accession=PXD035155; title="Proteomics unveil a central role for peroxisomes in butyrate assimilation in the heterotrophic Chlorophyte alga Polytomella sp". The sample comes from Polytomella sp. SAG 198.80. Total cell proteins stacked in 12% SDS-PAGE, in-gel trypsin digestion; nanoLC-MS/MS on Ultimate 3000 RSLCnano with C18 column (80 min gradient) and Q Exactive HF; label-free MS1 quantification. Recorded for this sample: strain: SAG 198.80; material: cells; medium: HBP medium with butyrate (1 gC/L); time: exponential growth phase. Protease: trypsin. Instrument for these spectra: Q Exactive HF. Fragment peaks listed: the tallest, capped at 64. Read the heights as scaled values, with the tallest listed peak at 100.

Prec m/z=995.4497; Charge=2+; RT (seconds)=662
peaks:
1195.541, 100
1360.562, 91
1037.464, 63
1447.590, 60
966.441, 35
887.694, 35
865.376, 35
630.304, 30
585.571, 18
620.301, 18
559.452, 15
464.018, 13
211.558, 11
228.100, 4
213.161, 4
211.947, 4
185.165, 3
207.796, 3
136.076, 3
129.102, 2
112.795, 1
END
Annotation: y1-H2O (129.102), a2 (185.165), b2 (213.161), b6 (630.304), b13 (1360.562), y13 (1447.590)
Proposed peptide: IVSENSGEEEAQSPEEQK (confidence 0.60) or SSASSSSTVSAATTGSAAEDSK selected as M+1 (confidence 0.15)
Observed mass: 1988.885 Da